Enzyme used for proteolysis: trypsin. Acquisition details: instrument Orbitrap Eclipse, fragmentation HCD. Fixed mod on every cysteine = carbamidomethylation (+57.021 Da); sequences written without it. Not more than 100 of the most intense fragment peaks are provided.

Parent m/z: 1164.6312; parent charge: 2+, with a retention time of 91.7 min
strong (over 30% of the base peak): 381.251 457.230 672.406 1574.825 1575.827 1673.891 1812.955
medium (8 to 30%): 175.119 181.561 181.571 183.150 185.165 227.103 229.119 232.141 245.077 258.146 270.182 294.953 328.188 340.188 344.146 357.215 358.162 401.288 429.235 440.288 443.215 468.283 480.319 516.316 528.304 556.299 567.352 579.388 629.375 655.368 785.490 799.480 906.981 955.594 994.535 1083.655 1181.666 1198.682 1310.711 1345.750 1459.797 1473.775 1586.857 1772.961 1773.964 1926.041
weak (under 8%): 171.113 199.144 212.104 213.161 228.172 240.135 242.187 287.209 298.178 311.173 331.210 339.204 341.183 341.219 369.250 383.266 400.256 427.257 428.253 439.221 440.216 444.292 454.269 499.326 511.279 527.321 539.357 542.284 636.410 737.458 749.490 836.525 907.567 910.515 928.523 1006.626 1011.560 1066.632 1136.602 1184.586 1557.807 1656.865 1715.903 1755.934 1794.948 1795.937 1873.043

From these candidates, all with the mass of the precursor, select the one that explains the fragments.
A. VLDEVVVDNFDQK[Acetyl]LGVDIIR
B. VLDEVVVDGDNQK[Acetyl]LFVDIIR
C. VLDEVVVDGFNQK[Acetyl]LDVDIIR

A

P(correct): 99%
Peak identities: y1 +R = 175.119; y3 +II = 401.288; y4 +D = 516.316; y6 +GV = 672.406; y7 +L = 785.490; y8 +K[Acetyl] = 955.594; y9 +Q = 1083.655; y10 +D = 1198.682; y11 +F = 1345.750; y12 +N = 1459.797; y13 +D = 1574.825; y14 +V = 1673.891; y15 +V = 1772.961; b2 +VL = 213.161; b3 +D = 328.188; b4 +E = 457.230; b5 +V = 556.299; b6 +V = 655.368; b14 = 1656.865; b16 +GV = 1812.955; b16²⁺ = 906.981; y9-NH3 = 1066.632; y10-NH3 = 1181.666; y13-NH3 = 1557.807; y15-NH3 = 1755.934; b4-H2O = 439.221; b16-H2O = 1794.948; a2 = 185.165; a4 = 429.235; a5 = 528.304; internal LG = 171.113; internal VV = 199.144; internal LD = 229.119; internal DE = 245.077; internal LGV = 270.182; internal K[Acetyl]LG = 341.219; internal DEV = 344.146; internal LDE = 358.162; internal EVVV = 427.257; internal K[Acetyl]LGV = 440.288; internal DEVV = 443.215; y13+i = 1575.827; y15+i = 1773.964; b16-H2O+i = 1795.937